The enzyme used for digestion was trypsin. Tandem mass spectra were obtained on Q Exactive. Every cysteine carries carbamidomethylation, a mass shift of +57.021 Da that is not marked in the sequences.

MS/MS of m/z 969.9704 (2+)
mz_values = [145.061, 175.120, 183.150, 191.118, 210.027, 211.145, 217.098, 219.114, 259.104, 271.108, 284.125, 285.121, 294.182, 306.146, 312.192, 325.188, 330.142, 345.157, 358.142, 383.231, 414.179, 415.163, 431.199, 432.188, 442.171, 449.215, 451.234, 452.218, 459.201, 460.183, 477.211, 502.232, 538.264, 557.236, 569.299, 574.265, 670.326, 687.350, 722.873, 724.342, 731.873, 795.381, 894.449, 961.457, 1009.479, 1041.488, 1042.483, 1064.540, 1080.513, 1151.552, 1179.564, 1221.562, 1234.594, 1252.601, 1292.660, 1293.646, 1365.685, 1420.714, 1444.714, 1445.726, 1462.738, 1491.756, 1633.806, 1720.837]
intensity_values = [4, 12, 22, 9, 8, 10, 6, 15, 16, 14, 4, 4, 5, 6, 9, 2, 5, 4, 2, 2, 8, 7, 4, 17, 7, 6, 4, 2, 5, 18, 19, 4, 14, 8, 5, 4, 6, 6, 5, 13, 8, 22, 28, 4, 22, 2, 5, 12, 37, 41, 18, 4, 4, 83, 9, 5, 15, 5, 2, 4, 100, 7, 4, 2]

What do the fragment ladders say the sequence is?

The precursor appears at m/z 969.9704 with charge 2+; its neutral mass is 1937.926 Da.

Here is the y series, read from the C-terminus and starting from water plus a proton (19.018):
y1 175.120: +156.102 = R
y3 451.234: +276.114 = a gap consistent with E + F
y4 538.264: +87.030 = S
y5 724.342: +186.078 = W
y6 795.381: +71.039 = A
y7 894.449: +99.068 = V
y8 1009.479: +115.030 = D
y9 1080.513: +71.034 = A
y10 1151.552: +71.039 = A
y11 1252.601: +101.049 = T
y12 1365.685: +113.084 = L/I
y13 1462.738: +97.053 = P
y15 1633.806: +171.068 = a gap consistent with G + N
y16 1720.837: +87.031 = S
Subtracting the last y ion from MH+: 218.10 = a gap consistent with A + F

b ions, from the N-terminus, starting at a proton (1.007):
b2 219.114: +218.107 = a gap consistent with A + F
b3 306.146: +87.032 = S
b5 477.211: +171.065 = a gap consistent with G + N
b6 574.265: +97.054 = P
b7 687.350: +113.085 = L/I

These steps get as far as [gap 218.107]S[gap 171.065]PLTAADVAWS[gap 276.114]R, leaving the gaps open. Any L could be I.

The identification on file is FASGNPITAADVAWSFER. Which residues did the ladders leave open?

FA weighs 218.106, for the gap of 218.107.
GN weighs 171.064, for the gap of 171.065.
FE weighs 276.111, for the gap of 276.114.
The whole peptide comes to 1937.927 Da, against 1937.926 measured.

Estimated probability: 0.99
Ions assigned: {"1462.738": "y13", "1252.601": "y11", "1151.552": "y10", "1080.513": "y9", "894.449": "y7", "1009.479": "y8", "183.150": "internal PI-CO", "795.381": "y6", "477.211": "b5", "460.183": "b5-NH3", "259.104": "internal SGN", "219.114": "b2", "1365.685": "y12", "538.264": "y4", "724.342": "y5", "175.120": "y1", "211.145": "internal PI", "312.192": "internal PIT", "191.118": "a2", "557.236": "b6-NH3", "731.873": "y13^2+", "306.146": "b3", "670.326": "b7-NH3", "449.215": "a5", "687.350": "b7", "330.142": "internal ASGN", "294.182": "internal PIT-H2O", "459.201": "b5-H2O", "569.299": "internal PITAAD", "722.873": "y13-H2O^2+", "574.265": "b6", "961.457": "precursor-NH3^2+", "345.157": "b4-H2O", "1633.806": "y15", "1234.594": "y11-H2O", "451.234": "y3", "145.061": "internal SG", "325.188": "internal NPI", "1720.837": "y16", "383.231": "internal PITA"}
Probable second peptide in the scan: ETAFAQIDGGADLLYAER (2+), giving y10 1064.540, y11 1179.564, y12 1292.660, y13 1420.714, y14 1491.756